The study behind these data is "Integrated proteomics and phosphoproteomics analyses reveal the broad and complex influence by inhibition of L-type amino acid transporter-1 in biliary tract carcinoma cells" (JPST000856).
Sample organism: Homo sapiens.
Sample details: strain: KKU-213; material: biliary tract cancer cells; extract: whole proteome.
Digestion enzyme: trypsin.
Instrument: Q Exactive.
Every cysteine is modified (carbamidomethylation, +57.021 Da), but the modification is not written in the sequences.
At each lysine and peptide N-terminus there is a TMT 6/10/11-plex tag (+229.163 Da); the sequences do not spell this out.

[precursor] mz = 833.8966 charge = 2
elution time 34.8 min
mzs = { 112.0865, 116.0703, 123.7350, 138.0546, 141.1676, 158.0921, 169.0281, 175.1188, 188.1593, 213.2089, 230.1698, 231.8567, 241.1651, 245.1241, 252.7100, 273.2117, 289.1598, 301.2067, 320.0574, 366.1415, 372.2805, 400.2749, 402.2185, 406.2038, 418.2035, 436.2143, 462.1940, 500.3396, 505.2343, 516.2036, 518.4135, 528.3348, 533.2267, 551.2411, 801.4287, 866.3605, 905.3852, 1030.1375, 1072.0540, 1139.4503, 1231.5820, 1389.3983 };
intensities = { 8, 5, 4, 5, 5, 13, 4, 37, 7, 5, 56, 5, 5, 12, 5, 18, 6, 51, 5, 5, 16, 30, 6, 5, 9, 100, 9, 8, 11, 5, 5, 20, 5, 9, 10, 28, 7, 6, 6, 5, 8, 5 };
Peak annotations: 175.1188 is y1 +R | 436.2143 is y4 +SSS | 551.2411 is y5 +N[Deamidated] | 866.3605 is y10 | 1139.4503 is y13 +GTD | 301.2067 is b1 +A | 400.2749 is b2 +V | 528.3348 is b3 +Q | 801.4287 is b6 +GTD | 1231.5820 is b12 | 158.0921 is y1-NH3 | 245.1241 is y2-NH3 | 418.2035 is y4-H2O | 533.2267 is y5-H2O | 273.2117 is a1 | 372.2805 is a2 | 500.3396 is a3 | 112.0865 is immonium R-NH3 | 230.1698 is whole tag
Assignment: AVQGTDGGGGSN[Deamidated]SSSR
Match probability: 85%
Next best: something else (15%)
Mods: deamidation on N12
Formula: C61[13C]4H108N21[15N]O29
Matched intensity: 77%
Bonds covered: 7 of 15
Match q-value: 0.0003
From protein: Oxysterol-binding protein-related protein 10 (OSBPL10, Q9BXB5)
Neutral mass: 1665.779 Da
Residues whose order the peaks leave open: G4-D6, G7-S11